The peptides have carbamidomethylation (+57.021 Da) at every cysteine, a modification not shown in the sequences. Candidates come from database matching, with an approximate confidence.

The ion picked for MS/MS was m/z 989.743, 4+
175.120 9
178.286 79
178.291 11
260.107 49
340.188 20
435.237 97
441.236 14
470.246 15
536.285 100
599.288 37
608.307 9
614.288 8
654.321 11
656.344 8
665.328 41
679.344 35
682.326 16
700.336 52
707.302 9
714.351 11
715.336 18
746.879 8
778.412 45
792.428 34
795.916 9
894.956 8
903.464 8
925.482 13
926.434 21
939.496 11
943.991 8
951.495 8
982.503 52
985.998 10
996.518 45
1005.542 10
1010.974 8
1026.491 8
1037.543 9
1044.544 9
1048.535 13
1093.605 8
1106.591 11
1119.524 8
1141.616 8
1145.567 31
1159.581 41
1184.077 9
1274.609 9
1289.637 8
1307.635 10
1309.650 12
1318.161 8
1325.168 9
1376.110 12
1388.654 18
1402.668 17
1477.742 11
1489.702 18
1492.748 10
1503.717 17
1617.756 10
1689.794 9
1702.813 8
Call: no reliable match
Precursor neutral mass: 3954.943 Da

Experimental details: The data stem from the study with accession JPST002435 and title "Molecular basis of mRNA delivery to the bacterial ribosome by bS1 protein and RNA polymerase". Taxon: Escherichia coli. Conditions of this sample: fraction: peptide SEC fraction 5. Protease: trypsin. How were the spectra acquired? On Orbitrap Fusion Lumos, using HCD.